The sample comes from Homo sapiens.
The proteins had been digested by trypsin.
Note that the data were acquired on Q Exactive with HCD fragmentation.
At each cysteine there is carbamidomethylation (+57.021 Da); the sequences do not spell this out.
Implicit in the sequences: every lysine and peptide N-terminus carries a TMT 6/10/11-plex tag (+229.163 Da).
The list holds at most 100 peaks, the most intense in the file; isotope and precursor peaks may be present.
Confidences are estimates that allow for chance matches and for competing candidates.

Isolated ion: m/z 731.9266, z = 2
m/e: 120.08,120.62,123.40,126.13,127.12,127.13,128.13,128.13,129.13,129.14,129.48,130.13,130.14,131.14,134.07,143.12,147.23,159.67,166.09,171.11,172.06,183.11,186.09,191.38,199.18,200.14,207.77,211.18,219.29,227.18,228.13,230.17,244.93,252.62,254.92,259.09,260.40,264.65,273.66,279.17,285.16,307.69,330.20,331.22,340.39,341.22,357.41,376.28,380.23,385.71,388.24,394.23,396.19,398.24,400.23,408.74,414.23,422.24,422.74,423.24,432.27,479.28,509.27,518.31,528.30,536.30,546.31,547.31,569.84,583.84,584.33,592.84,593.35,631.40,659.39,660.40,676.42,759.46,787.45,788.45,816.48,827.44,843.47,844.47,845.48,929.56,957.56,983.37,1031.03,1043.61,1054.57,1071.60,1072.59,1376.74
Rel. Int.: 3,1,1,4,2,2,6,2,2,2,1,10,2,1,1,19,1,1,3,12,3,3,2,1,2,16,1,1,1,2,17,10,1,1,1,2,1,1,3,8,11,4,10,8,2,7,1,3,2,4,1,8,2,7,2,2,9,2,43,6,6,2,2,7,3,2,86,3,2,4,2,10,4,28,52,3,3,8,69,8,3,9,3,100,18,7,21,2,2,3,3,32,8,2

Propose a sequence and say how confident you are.
TTNIQGINLLF (99%)

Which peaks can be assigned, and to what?
120.08 [immonium F]; 126.13 [reporter]; 127.12 [reporter]; 127.13 [reporter]; 128.13 [reporter]; 128.13 [reporter]; 129.13 [reporter]; 129.14 [reporter]; 130.13 [reporter]; 130.14 [reporter]; 131.14 [reporter]; 143.12 [int. GI-CO]; 166.09 [y1]; 171.11 [int. GI]; 186.09 [int. QG]; 199.18 [int. LL-CO]; 200.14 [int. NI-CO]; 227.18 [int. LL]; 228.13 [int. NI]; 230.17 [cleaved tag]; 279.17 [y2]; 285.16 [int. GIN]; 331.22 [b1]; 341.22 [int. INL]; 398.24 [int. GINL]; 432.27 [b2]; 518.31 [a3]; 528.30 [b3-H2O]; 546.31 [b3]; 547.31 [b3 M+1]; 631.40 [a4]; 659.39 [b4]; 660.40 [b4 M+1]; 759.46 [a5]; 787.45 [b5]; 788.45 [b5 M+1]; 816.48 [a6]; 827.44 [b6-NH3]; 844.47 [b6]; 845.48 [b6 M+1]; 929.56 [a7]; 957.56 [b7]; 1043.61 [a8]; 1054.57 [b8-NH3]; 1071.60 [b8]; 1072.59 [b8 M+1]

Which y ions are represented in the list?
y1 and y2.

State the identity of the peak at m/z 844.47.
Peak at m/z 844.47, assigned b6: the first 6 residues (TTNIQG), charge 1+.

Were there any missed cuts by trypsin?
No site was missed.

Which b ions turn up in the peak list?
b1, b2, b3, b4, b5, b6, b7 and b8.